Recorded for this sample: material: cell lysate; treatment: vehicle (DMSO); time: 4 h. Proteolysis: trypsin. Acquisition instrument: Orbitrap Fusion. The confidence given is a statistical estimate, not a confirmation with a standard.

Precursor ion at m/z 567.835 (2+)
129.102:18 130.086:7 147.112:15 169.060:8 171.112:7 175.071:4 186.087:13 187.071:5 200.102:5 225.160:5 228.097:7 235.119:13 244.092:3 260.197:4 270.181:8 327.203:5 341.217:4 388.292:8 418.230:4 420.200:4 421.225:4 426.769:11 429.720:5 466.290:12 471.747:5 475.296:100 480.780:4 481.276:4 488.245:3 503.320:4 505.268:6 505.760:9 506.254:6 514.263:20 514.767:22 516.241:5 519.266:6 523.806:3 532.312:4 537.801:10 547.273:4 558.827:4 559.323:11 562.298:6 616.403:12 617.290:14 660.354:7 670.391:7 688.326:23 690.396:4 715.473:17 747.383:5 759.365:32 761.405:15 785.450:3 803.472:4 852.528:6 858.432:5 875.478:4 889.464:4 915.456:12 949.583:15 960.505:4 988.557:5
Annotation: y1 = 147.112; y2 = 260.197; y3 = 388.292; y4 = 503.320; y5 = 616.403; y6 = 715.473; y7 = 852.528; y7 2+ = 426.769; y8 = 949.583; y8 2+ = 475.296; y9 2+ = 532.312; b2 = 186.087; b4 = 420.200; b5 = 519.266; b7 = 747.383; b8 = 875.478; b9 = 988.557; y1-H2O = 129.102; y1-NH3 = 130.086; y8-H2O 2+ = 466.290; y9-NH3 2+ = 523.806; b2-NH3 = 169.060; prec-H2O 2+ = 558.827; prec-NH3 2+ = 559.323; int. PH = 235.119; int. PHVLD = 562.298; int. PHVLDK = 690.396
Peptide call: ANPHVLDKIK
Posterior probability: 0.50
Not ruled out: ANPHVLDKLK (0.50)
These differ only by I and L, which have the same mass.
Precursor neutral mass: 1133.655 Da